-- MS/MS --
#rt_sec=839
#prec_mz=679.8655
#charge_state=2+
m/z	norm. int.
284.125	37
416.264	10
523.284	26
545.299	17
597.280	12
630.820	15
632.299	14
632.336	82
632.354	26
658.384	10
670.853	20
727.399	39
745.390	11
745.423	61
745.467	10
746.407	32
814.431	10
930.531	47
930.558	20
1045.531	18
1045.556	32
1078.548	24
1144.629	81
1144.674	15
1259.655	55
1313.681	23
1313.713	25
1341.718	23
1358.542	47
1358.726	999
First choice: VDVDK[Carbamidomethyl]LSEVAAR
ID confidence: strong
Precursor neutral mass: 1357.716 Da
Residues the ladder does not order: V9-R12
Peaks accounted for:
| m/z | ion |
|---|---|
| 1358.726 | prec |
| 632.336 | y6 |
| 1144.629 | y10 |
| 745.423 | y7 |
| 1259.655 | y11 |
| 930.531 | y8 |
| 727.399 | b6 |
| 1045.556 | y9 |
| 523.284 | y9^2+ |
| 670.853 | prec-H2O^2+ |
| 545.299 | y5 |
| 597.280 | b5-NH3 |
| 416.264 | y4 |
| 814.431 | b7 |

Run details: The protease used was trypsin. The measurements used autoflex as the mass spectrometer and CID for fragmentation.